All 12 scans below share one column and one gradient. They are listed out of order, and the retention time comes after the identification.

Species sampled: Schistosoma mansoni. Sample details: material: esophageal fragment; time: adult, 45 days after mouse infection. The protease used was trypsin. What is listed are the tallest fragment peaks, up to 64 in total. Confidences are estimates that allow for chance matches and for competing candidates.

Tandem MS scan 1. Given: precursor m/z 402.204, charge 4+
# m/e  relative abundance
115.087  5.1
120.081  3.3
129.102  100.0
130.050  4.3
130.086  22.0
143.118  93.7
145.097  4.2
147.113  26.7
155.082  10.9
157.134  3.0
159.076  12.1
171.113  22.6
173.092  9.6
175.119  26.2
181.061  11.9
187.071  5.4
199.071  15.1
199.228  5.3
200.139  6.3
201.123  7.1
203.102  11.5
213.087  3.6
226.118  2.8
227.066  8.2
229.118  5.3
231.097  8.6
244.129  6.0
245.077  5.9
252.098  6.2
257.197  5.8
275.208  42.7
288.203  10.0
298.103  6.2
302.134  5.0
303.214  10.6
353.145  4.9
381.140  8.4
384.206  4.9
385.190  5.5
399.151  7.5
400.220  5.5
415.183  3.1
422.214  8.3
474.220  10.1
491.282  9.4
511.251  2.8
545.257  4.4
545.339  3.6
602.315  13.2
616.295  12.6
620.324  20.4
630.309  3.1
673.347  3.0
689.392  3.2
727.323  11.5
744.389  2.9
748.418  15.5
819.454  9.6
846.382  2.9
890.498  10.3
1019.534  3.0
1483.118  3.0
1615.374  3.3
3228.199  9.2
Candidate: AVEDATEAAKETDKK - confident, 99%
Marked peaks:
129.102,y1-H2O
130.086,y1-NH3
143.118,a2
147.113,y1
171.113,b2
257.197,y2-H2O
275.208,y2
302.134,internal ATE
400.220,internal EAAK
415.183,b4
474.220,internal KETD
491.282,y4
602.315,y5-H2O
620.324,y5
748.418,y6
819.454,y7
890.498,y8
1019.534,y9
Retention time: 18.5 min

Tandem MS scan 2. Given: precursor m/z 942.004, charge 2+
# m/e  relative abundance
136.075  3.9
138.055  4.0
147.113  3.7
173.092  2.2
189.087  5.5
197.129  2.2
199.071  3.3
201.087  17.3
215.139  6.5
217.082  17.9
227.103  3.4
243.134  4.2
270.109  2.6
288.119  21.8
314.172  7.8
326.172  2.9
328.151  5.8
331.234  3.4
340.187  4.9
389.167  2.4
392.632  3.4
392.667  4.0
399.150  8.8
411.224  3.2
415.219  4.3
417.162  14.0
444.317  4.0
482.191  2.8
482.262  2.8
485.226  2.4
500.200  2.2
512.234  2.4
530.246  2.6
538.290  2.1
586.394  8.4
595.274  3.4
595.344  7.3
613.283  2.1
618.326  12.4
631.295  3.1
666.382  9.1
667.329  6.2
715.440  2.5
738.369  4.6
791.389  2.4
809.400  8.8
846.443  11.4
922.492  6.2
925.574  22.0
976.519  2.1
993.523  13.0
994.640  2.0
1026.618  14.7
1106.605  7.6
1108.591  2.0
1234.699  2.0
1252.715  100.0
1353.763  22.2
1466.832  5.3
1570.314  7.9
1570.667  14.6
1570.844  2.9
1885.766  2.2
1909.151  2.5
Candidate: SEAELTPETPLEAALALK - confident, 99%
Marked peaks:
147.113,y1
173.092,internal EA-CO
189.087,a2
197.129,internal LT-H2O
199.071,b2-H2O
201.087,internal EA
215.139,internal LT
217.082,b2
227.103,internal PE
243.134,internal EL
270.109,b3-H2O
288.119,b3
314.172,internal AEL
328.151,internal TPE
331.234,y3
340.187,internal PLE
389.167,a4
399.150,b4-H2O
411.224,internal PLEA
415.219,internal AELT
417.162,b4
444.317,y4
482.262,internal PLEAA
512.234,b5-H2O
530.246,b5
538.290,internal PETPL
586.394,y6
595.344,internal PLEAAL
613.283,b6-H2O
631.295,b6
667.329,internal PETPLE
715.440,y7
925.574,y9
1026.618,y10
1234.699,y12-H2O
1252.715,y12
1353.763,y13
Retention time: 70.4 min

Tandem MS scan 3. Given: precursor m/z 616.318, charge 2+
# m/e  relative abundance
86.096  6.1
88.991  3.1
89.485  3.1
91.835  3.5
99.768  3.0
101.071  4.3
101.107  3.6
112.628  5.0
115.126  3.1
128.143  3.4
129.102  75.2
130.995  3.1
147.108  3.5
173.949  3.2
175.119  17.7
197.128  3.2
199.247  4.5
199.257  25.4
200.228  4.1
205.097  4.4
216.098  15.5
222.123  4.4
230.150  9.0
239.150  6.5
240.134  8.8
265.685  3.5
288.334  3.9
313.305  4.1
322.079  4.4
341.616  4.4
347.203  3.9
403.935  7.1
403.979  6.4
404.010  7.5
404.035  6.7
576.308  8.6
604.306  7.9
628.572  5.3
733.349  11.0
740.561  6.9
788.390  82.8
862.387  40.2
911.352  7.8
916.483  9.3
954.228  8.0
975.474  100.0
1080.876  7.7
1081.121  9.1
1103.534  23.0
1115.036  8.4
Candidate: KQIEEQEATR - confident, 99%
Marked peaks:
86.096,imm(L/I)
101.071,imm(Q)
101.107,a1
175.119,y1
239.150,b2-H2O
240.134,b2-NH3
347.203,y3
604.306,y5
733.349,y6
862.387,y7
975.474,y8
1103.534,y9
Retention time: 15.5 min

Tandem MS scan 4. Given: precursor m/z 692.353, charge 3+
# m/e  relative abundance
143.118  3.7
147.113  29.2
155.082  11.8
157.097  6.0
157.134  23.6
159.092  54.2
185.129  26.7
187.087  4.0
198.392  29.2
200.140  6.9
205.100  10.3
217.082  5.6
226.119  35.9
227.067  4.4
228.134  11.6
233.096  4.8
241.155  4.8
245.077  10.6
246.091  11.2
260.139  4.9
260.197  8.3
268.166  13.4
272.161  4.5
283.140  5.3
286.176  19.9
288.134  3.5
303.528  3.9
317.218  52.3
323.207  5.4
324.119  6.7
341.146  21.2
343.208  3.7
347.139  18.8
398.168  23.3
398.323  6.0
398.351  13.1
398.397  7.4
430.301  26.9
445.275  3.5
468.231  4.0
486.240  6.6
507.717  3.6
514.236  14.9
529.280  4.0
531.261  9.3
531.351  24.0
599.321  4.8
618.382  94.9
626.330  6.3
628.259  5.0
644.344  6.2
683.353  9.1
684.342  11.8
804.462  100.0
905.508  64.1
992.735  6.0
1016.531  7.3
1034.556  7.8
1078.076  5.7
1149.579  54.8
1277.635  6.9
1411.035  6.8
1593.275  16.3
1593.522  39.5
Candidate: LATMNLGPQDETWSTLGLK - confident, 99%
Marked peaks:
147.113,y1
155.082,internal GP
157.134,a2
159.092,imm(W)
185.129,b2
200.140,internal NL-CO
205.100,internal TM-CO
217.082,internal DE-CO
226.119,internal PQ
227.067,internal DE-H2O
228.134,internal NL
233.096,internal TM
245.077,internal DE
246.091,internal MN
260.139,internal TW-CO
260.197,y2
268.166,b3-H2O
272.161,internal TLG
283.140,internal GPQ
286.176,b3
288.134,internal TW
317.218,y3
341.146,internal PQD
347.139,internal TMN
398.168,internal GPQD
430.301,y4
514.236,b5-NH3
531.261,b5
531.351,y5
618.382,y6
626.330,b6-H2O
644.344,b6
683.353,b7-H2O
684.342,b7-NH3
804.462,y7
905.508,y8
1034.556,y9
1149.579,y10
1277.635,y11
Retention time: 66.1 min

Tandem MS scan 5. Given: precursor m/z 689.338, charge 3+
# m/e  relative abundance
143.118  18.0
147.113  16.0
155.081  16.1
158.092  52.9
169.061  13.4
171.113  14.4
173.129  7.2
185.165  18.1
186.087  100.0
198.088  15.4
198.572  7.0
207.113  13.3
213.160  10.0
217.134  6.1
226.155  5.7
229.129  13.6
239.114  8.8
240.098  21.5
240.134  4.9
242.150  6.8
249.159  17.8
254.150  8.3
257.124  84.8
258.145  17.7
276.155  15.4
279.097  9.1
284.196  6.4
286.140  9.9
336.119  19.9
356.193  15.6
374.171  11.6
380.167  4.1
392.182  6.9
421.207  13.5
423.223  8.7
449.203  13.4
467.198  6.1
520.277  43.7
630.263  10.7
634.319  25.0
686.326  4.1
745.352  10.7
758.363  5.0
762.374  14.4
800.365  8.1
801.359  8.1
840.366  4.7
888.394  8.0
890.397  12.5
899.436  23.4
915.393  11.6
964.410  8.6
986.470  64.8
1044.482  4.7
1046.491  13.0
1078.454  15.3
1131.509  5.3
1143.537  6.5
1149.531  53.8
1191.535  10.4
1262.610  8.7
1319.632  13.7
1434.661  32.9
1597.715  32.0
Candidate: NAAVIYDGLYSHQNPFEK - confident, 99%
Marked peaks:
143.118,internal AV-CO
147.113,y1
158.092,a2
169.061,b2-NH3
171.113,internal AV
185.165,internal VI-CO
186.087,b2
213.160,internal VI
229.129,a3
239.114,b3-H2O
240.098,b3-NH3
242.150,internal AAV
257.124,b3
258.145,y2-H2O
276.155,y2
279.097,internal YD
284.196,internal AVI
286.140,internal DGL
336.119,internal YDG
356.193,b4
374.171,internal PFE
380.167,internal HQN
392.182,internal IYD
421.207,internal GLYS
423.223,y3
449.203,internal IYDG
467.198,internal SHQN
520.277,y4
634.319,y5
745.352,y6-NH3
762.374,y6
899.436,y7
986.470,y8
1149.531,y9
1262.610,y10
1319.632,y11
1434.661,y12
1597.715,y13
Retention time: 53.1 min

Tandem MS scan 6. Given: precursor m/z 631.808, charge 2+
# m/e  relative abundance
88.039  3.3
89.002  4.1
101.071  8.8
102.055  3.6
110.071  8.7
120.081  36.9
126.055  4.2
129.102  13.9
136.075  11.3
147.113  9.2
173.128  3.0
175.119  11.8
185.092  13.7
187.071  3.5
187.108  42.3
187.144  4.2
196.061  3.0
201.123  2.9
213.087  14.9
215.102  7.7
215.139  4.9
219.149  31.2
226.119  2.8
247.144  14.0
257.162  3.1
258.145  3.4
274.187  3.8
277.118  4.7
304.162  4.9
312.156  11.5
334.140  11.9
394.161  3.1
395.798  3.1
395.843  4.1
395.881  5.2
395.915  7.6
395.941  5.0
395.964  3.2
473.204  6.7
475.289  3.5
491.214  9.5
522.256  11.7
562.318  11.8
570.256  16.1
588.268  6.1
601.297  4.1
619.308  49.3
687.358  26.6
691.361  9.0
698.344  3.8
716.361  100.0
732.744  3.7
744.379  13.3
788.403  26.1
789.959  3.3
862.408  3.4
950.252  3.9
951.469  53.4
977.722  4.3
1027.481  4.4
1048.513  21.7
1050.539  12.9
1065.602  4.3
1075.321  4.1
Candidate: DPVYTPQWTR - probable, 90%
Marked peaks:
88.039,a1
101.071,imm(Q)
136.075,imm(Y)
175.119,y1
185.092,a2
213.087,b2
312.156,b3
687.358,y5
788.403,y6
951.469,y7
1050.539,y8
Likely interfering peptide: DVEDLESSLQK (2+, m/z 631.81): y1 147.113, b2 215.102, y4 475.289, y5 562.318, y6 691.361, y9 1048.513
Retention time: 47.6 min

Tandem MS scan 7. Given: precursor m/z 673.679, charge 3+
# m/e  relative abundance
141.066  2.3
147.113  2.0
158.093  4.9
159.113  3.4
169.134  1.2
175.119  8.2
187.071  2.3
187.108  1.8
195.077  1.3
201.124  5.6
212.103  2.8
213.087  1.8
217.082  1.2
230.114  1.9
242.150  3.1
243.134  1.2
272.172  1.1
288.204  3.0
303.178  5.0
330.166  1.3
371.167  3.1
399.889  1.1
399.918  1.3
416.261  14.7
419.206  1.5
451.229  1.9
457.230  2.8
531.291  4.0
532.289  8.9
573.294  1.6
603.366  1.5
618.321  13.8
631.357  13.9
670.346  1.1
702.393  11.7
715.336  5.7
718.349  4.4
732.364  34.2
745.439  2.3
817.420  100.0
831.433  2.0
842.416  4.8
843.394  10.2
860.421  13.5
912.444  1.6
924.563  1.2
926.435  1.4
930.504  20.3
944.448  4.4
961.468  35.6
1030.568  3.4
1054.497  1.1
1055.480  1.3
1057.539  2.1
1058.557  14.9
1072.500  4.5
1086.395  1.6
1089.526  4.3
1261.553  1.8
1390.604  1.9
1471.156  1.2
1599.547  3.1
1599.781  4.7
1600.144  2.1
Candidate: FRDLVADLQTQNSDLQR - confident, 99%
Marked peaks:
158.093,y1-NH3
175.119,y1
187.071,internal AD
212.103,internal QT-H2O
230.114,internal QT
242.150,internal LQ
303.178,y2
416.261,y3
419.206,b3
531.291,y4
532.289,b4
603.366,a5
618.321,y5
631.357,b5
702.393,b6
715.336,y6-NH3
732.364,y6
817.420,b7
842.416,y7-H2O
843.394,y7-NH3
860.421,y7
930.504,b8
944.448,y8-NH3
961.468,y8
1030.568,a9
1058.557,b9
1072.500,y9-NH3
1089.526,y9
Retention time: 50.4 min

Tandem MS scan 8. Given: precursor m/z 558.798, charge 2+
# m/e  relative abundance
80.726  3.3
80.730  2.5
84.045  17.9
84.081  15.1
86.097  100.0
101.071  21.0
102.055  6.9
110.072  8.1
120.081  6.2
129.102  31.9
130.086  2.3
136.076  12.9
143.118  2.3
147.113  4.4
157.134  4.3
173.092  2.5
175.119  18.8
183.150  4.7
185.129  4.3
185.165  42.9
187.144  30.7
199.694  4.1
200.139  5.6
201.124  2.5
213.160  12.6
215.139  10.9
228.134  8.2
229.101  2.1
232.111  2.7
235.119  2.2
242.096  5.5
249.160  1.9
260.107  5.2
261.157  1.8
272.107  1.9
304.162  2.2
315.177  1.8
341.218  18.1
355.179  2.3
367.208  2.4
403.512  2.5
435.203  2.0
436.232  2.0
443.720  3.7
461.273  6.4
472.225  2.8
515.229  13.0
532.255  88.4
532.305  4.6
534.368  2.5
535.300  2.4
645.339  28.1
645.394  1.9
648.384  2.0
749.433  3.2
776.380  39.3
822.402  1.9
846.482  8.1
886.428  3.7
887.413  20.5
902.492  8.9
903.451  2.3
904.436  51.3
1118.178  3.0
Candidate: LVQMIPMER - confident, 99%
Marked peaks:
84.045,imm(E-H2O)
86.097,imm(L/I)
101.071,imm(Q)
102.055,imm(E)
175.119,y1
185.165,a2
200.139,internal VQ-CO
213.160,b2
228.134,internal VQ
229.101,internal PM
232.111,internal QM-CO
260.107,internal QM
304.162,y2
341.218,b3
435.203,y3
443.720,y7-H2O 2+
515.229,y4-NH3
532.255,y4
645.339,y5
776.380,y6
886.428,y7-H2O
887.413,y7-NH3
904.436,y7
Retention time: 47.7 min

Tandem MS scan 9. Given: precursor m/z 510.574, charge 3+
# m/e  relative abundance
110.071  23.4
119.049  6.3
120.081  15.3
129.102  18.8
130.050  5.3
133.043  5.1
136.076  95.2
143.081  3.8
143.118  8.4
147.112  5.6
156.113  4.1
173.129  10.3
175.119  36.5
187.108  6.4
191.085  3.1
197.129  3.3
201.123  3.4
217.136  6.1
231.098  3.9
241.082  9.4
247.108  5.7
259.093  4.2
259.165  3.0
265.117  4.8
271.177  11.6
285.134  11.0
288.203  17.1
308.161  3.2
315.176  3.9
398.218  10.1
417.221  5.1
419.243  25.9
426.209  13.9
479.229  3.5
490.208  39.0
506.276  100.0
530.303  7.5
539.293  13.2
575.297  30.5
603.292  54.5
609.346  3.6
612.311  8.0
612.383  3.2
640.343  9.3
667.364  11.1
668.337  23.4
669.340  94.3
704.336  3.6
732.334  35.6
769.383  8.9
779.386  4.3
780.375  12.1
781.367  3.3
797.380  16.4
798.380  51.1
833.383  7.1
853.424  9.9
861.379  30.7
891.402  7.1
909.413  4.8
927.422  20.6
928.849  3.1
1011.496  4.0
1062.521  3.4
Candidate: M[Oxidation]REGIEEYSMLR - confident, 99%
Marked peaks:
136.076,imm(Y)
175.119,y1
231.098,internal EE-CO
241.082,internal EE-H2O
259.093,internal EE
271.177,y2-NH3
288.203,y2
419.243,y3
426.209,b4-CH4SO
490.208,b4
506.276,y4
539.293,b5-CH4SO
575.297,a5
603.292,b5
668.337,b6-CH4SO
669.340,y5
704.336,a6
732.334,b6
780.375,y6-H2O
797.380,b7-CH4SO
798.380,y6
833.383,a7
861.379,b7
909.413,y7-H2O
927.422,y7
Likely interfering peptide: FHLVDVSTESAGEHIQNR (4+, m/z 510.50): b2 285.134, b3 398.218, y3 417.221, y4 530.303, b5 612.311, y5 667.364, y7 853.424, y9 1011.496
Retention time: 40.9 min

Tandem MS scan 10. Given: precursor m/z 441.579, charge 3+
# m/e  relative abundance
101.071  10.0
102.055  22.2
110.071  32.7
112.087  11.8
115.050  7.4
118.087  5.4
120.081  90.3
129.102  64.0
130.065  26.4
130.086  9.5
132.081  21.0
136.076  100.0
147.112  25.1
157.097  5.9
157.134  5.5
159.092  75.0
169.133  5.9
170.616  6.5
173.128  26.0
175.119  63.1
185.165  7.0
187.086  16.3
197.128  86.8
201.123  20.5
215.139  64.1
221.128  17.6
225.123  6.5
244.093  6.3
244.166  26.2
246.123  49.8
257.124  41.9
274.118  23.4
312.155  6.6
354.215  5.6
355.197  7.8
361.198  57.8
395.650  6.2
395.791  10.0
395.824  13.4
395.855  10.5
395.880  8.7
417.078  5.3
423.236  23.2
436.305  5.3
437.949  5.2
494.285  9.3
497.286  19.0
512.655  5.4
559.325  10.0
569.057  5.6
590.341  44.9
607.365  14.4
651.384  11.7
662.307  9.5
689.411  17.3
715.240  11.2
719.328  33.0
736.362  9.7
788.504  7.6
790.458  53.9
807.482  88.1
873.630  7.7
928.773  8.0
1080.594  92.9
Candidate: EISWTVLYRR - confident, 99%
Marked peaks:
102.055,a1
112.087,imm(R-NH3)
136.076,imm(Y)
159.092,imm(W)
173.128,internal IS-CO
175.119,y1
201.123,internal IS
215.139,a2
225.123,b2-H2O
246.123,internal SW-CO
274.118,internal SW
312.155,b3-H2O
494.285,y3
497.286,y7 2+
590.341,y4-NH3
607.365,y4
689.411,y5-NH3
790.458,y6-NH3
807.482,y6
1080.594,y8
Retention time: 51.9 min

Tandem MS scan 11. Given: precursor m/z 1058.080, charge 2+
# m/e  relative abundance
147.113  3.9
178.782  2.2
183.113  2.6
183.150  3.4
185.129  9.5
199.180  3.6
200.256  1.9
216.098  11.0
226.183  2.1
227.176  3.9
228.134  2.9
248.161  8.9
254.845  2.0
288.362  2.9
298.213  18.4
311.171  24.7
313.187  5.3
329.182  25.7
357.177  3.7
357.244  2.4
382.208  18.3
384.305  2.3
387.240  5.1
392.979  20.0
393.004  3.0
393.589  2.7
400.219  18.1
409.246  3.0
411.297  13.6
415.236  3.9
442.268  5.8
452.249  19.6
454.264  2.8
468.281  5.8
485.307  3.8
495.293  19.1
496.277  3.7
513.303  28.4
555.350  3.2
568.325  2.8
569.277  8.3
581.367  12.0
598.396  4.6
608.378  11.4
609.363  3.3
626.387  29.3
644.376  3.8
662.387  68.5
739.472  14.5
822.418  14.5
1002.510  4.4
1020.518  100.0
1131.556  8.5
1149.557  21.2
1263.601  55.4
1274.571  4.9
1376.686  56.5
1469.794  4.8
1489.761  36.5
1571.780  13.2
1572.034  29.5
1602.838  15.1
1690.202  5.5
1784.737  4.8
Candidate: ISQLALLINEPTC[Carbamidomethyl]PIGFTK - confident, 99%
Marked peaks:
147.113,y1
183.113,b2-H2O
185.129,internal LA
199.180,internal LL-CO
216.098,internal SQ
227.176,internal LL
228.134,internal IN
248.161,y2
298.213,internal LAL
311.171,b3-H2O
313.187,internal QLA
329.182,b3
357.177,internal INE
400.219,internal SQLA
411.297,internal LALL
415.236,internal PIGF
442.268,b4
452.249,y4
485.307,a5
495.293,b5-H2O
496.277,b5-NH3
513.303,b5
569.277,internal PTC[Carbamidomethyl]PI
598.396,a6
608.378,b6-H2O
609.363,b6-NH3
626.387,b6
644.376,y6-H2O
662.387,y6
739.472,b7
822.418,y7
1002.510,y9-H2O
1020.518,y9
1131.556,y10-H2O
1149.557,y10
1263.601,y11
1376.686,y12
1489.761,y13
Retention time: 70.7 min

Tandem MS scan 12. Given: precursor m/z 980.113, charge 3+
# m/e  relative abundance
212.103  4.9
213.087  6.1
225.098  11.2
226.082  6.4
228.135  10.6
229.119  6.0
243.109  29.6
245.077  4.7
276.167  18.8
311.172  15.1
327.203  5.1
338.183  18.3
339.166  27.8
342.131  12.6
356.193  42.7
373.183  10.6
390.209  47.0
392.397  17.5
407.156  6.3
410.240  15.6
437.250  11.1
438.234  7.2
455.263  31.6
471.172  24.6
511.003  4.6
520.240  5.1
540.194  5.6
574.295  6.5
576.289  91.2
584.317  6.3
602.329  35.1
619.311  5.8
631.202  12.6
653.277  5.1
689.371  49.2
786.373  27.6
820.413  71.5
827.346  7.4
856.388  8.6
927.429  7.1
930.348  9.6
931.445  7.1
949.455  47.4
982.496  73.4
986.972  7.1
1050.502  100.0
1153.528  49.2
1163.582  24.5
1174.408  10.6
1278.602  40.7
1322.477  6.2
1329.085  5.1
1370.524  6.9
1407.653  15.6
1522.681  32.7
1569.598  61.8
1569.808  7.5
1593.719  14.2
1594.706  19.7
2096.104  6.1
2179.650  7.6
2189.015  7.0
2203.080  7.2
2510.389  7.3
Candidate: QNIVFPDEEC[Carbamidomethyl]LADEDLTEMLWNTR - confident, 99%
Marked peaks:
213.087,internal PD
225.098,b2-H2O
226.082,b2-NH3
228.135,internal NI
229.119,internal DL
243.109,b2
245.077,internal DE
276.167,y2
327.203,internal NIV
338.183,b3-H2O
339.166,b3-NH3
342.131,internal PDE
356.193,b3
373.183,y3-NH3
390.209,y3
437.250,b4-H2O
438.234,b4-NH3
455.263,b4
471.172,internal PDEE
576.289,y4
584.317,b5-H2O
602.329,b5
631.202,internal PDEEC[Carbamidomethyl]
689.371,y5
820.413,y6
931.445,y7-H2O
949.455,y7
1050.502,y8
1163.582,y9
1278.602,y10
1407.653,y11
1522.681,y12
1593.719,y13
Retention time: 83.1 min